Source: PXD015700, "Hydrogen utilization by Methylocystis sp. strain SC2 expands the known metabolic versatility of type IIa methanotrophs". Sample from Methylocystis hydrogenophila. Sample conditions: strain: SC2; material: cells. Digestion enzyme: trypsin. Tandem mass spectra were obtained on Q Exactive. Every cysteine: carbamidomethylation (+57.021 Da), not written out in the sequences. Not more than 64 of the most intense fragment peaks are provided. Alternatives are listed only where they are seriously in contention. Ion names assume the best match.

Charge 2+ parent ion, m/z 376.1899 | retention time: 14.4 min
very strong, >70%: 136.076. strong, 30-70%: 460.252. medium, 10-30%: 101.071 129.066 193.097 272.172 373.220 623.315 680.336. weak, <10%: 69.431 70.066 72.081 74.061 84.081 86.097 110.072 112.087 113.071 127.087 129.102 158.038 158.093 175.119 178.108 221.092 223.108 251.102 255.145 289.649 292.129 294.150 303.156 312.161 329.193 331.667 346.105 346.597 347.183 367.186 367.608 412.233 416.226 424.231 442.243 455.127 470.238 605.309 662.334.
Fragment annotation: y1 175.119 | y2 272.172 | y3 373.220 | y4 460.252 | y5 623.315 | y5 2+ 312.161 | y6 680.336 | b2 129.066 | b3 292.129 | y1-NH3 158.093 | y2-NH3 255.145 | y4-H2O 442.243 | y5-H2O 605.309 | y5-H2O 2+ 303.156 | y6-H2O 2+ 331.667 | a2 101.071 | parent-H2O 2+ 367.186 | int(GY-CO) 193.097 | int(GY) 221.092 | int(YS-CO) 223.108 | int(YS) 251.102 | imm P 70.066 | imm T 74.061 | imm R-NH3 112.087 | imm Y 136.076
Ranking:
1. AGYSTPR | 0.99
Mods: none | Formula: C32H50N10O11 | Bonds covered: 6 of 6 | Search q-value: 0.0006 | Neutral mass: 750.365 Da